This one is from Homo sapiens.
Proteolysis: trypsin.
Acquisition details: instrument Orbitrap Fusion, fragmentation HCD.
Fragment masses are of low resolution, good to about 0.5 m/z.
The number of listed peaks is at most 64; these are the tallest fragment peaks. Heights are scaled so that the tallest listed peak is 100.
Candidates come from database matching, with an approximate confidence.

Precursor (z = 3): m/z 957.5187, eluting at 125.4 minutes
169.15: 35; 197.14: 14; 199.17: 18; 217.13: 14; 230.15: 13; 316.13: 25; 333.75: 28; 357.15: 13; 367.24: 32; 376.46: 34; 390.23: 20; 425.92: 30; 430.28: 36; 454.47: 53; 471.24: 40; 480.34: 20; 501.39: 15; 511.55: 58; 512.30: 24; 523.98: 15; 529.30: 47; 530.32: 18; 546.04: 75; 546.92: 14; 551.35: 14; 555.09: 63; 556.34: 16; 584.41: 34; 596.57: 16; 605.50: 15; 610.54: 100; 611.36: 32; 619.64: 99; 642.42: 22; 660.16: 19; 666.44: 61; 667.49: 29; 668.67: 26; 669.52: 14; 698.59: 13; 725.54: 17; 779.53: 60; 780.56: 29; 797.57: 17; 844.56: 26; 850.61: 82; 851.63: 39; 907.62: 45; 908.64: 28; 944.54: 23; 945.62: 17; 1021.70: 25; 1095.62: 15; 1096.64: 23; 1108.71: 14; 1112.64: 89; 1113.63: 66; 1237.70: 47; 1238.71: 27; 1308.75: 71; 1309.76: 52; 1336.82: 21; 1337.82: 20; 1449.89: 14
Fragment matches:
b10^2+ 619.64
y11 1112.64
b6 850.61
y13 1308.75
y11 13C 1113.63
b9^2+ 555.09
b4 666.44
b5 779.53
b8^2+ 511.55
b7^2+ 454.47
y13 13C 1309.76
b10 1237.70
b7 907.62
y5 471.24
b6 13C 851.63
y6 584.41
b1 367.24
b6^2+ 425.92
b5 13C 780.56
b4 13C 667.49
b7 13C 908.64
b4^2+ 333.75
b10 13C 1238.71
b8 1021.70
y9 944.54
b11 1336.82
b11 13C 1337.82
b2 480.34
y9 13C 945.62
y8 797.57
b12^2+ 725.54
y11-NH3 1095.62
b12 1449.89
b3 551.35
b9 1108.71
y4 357.15
Candidate: [TMT6plex]-HIADLAGNSEVILPVPAFNVINGGSH
Chance of being right: 0.99
Formula: C126[13C]4H205N34[15N]O38
Bond coverage: 19 of 25
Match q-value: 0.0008
Protein's organism: Homo sapiens
Neutral mass: 2869.534 Da